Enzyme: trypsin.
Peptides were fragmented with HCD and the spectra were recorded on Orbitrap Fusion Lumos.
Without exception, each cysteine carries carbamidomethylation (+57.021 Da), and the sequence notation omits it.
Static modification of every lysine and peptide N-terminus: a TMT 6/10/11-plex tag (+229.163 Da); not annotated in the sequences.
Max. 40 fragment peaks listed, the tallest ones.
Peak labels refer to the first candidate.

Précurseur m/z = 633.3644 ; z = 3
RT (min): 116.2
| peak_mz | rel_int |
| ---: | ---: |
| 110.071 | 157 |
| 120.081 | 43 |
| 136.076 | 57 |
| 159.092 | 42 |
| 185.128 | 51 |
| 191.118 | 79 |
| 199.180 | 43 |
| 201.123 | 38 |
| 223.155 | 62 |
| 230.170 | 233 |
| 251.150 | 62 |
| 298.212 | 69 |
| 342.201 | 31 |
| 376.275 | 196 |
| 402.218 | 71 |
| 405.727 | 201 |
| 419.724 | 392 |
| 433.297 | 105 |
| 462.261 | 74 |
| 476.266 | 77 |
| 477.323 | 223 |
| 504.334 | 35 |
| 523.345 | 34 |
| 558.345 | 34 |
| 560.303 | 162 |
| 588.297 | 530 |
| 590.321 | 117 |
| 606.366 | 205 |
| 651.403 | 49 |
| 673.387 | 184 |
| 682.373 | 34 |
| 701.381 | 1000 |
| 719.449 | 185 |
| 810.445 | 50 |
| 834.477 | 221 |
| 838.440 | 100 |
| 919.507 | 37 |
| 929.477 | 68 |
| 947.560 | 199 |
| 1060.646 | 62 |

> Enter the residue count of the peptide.
A total of 12 residues.

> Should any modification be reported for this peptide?
Nope.

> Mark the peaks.
376.275 → y1
477.323 → y2
606.366 → y3
719.449 → y4
834.477 → y5
947.560 → y6
1060.646 → y7
402.218 → b2
588.297 → b3
701.381 → b4
838.440 → b5
419.724 → b5 2+
476.266 → b6 2+
590.321 → b8 2+
560.303 → a3
673.387 → a4
810.445 → a5
223.155 → internal-LH-CO
251.150 → internal-LH
342.201 → internal-LLD
110.071 → immonium H
159.092 → immonium W
230.170 → cleaved tag

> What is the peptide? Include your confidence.
DGWLHLLDIETK
Certainty: very strong

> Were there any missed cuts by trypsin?
Missed cleavages: none.